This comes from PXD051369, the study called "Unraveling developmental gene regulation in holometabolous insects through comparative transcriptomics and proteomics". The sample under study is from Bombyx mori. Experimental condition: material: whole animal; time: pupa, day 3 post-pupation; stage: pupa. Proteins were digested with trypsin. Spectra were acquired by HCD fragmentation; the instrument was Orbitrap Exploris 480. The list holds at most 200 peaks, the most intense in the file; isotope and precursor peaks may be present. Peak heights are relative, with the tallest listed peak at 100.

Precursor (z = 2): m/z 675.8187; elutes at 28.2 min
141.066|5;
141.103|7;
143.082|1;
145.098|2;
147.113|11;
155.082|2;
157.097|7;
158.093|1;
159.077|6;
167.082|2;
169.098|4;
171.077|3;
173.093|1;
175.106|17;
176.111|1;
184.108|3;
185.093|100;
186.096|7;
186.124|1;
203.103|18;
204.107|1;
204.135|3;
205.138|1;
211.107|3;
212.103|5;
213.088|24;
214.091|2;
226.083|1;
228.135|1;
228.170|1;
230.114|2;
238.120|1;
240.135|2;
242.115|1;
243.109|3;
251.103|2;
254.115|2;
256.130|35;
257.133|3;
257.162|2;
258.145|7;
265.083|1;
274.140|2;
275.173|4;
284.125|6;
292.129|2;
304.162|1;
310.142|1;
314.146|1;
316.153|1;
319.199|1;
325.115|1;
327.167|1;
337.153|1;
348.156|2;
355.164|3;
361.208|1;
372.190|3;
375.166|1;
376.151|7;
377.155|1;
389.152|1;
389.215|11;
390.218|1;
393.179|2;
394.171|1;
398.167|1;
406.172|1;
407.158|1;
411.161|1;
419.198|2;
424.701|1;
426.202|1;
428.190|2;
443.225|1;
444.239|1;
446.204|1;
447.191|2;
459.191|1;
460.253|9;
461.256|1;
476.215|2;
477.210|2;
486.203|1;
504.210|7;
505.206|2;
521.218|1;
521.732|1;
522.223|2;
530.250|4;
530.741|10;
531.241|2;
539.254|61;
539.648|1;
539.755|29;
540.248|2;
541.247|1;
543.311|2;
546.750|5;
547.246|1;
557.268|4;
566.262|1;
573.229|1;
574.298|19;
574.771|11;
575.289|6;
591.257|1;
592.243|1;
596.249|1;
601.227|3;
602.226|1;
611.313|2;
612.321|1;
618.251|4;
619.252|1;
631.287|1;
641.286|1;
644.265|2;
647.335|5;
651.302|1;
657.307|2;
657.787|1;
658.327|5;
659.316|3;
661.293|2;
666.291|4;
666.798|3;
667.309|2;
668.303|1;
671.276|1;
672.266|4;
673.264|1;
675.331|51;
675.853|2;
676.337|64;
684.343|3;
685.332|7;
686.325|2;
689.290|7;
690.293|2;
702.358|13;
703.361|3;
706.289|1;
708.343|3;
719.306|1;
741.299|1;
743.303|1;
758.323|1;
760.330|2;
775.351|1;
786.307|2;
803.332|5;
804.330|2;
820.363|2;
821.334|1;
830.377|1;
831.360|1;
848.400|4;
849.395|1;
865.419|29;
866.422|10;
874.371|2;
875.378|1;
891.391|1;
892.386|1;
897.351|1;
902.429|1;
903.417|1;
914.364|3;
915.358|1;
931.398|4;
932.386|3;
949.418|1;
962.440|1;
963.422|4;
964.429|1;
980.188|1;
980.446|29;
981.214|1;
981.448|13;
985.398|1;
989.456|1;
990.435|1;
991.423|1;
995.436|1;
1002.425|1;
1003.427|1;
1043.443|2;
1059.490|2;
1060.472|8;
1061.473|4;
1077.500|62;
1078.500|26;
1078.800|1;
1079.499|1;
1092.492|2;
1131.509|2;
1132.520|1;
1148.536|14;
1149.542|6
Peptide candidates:
  TTAPDYQNANQK, 99%
Modified residues: none
Elemental formula: C56H87N17O22
Theoretical neutral mass: 1349.6212 Da
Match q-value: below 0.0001
Observed mass: 1349.623 Da
Residues the ladder does not order: none
Explained peaks: 141.103 int(AP-CO), 145.098 int(TA-CO), 147.113 y1, 155.082 int(TA-H2O), 169.098 int(AP), 173.093 int(TA), 175.106 a2, 176.111 a2 isotope, 185.093 b2-H2O, 186.096 b2-H2O isotope, 203.103 b2, 204.107 b2 isotope, 213.088 int(PD), 214.091 int(PD) isotope, 243.109 int(QN), 256.130 b3-H2O, 257.133 b3-H2O isotope, 257.162 y2-H2O, 258.145 y2-NH3, 274.140 b3, 275.173 y2, 284.125 int(APD), 292.129 int(YQ), 314.146 int(QNA), 372.190 y3-NH3, 376.151 int(PDY), 377.155 int(PDY) isotope, 389.215 y3, 390.218 y3 isotope, 406.172 int(YQN), 407.158 int(DYQ), 424.701 y7-NH3++, 428.190 int(QNAN), 443.225 y4-NH3, 447.191 int(APDY), 460.253 y4, 461.256 y4 isotope, 477.210 int(YQNA), 504.210 int(PDYQ), 530.250 y9-H2O++, 530.741 y9-NH3++, 531.241 y9-NH3++ isotope, 539.254 y9++, 539.755 y9++ isotope, 557.268 y5-NH3, 566.262 y10-NH3++, 574.298 y5, 574.771 y10++, 618.251 int(PDYQN), 619.252 int(PDYQN) isotope, 667.309 parent-NH3++, 685.332 y6-NH3, 689.290 int(PDYQNA), 690.293 int(PDYQNA) isotope, 702.358 y6, 703.361 y6 isotope, 848.400 y7-NH3, 865.419 y7, 866.422 y7 isotope, 891.391 b8, 963.422 y8-NH3, 964.429 y8-NH3 isotope, 980.446 y8, 981.448 y8 isotope, 1059.490 y9-H2O, 1060.472 y9-NH3, 1061.473 y9-NH3 isotope, 1077.500 y9, 1078.500 y9 isotope, 1079.499 y9 2nd isotope, 1131.509 y10-NH3, 1132.520 y10-NH3 isotope, 1148.536 y10, 1149.542 y10 isotope